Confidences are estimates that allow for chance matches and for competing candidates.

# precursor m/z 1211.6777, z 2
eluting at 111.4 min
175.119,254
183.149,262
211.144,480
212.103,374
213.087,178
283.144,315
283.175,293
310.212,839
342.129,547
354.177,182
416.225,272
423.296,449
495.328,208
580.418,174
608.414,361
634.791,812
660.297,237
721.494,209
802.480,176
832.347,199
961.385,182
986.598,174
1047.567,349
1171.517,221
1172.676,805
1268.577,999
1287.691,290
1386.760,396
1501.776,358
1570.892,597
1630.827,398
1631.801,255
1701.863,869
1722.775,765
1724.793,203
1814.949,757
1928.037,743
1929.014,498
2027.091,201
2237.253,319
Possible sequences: {"[+57.0215]-KPLVIIAEDVDGEALSTLVLNR": 0.70, "K[+57.0215]PLVIIAEDVDGEALSTLVLNR": 0.20}
Protein: 60 kDa heat shock protein, mitochondrial (HSPD1, P10809)
Protein positions: 269-290
Marked peaks, taking the likeliest candidate: 1701.86 is y16, 310.21 is int PLV, 1172.68 is y11, 1814.95 is y17, 1928.04 is y18, 211.14 is int PL, 423.30 is int PLVI, 1630.83 is y15, 1386.76 is y13, 608.41 is b5, 1501.78 is y14, 2237.25 is y21, 283.18 is b2, 1287.69 is y12, 183.15 is int PL-CO, 175.12 is y1, 721.49 is b6, 495.33 is b4, 2027.09 is y19, 802.48 is y7, 580.42 is a5, 986.60 is y9

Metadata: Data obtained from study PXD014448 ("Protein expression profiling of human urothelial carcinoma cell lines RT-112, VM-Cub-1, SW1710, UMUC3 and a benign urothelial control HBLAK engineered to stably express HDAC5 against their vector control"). Source organism: Homo sapiens. Sample conditions: strain: SW1710; material: cultured cells; genotype: HDAC5 overexpression (lentiviral); health: urothelial carcinoma; medium: DMEM GlutaMAX with 10% fetal calf serum. Peptides were generated by digestion with trypsin. Acquired on Q Exactive with HCD.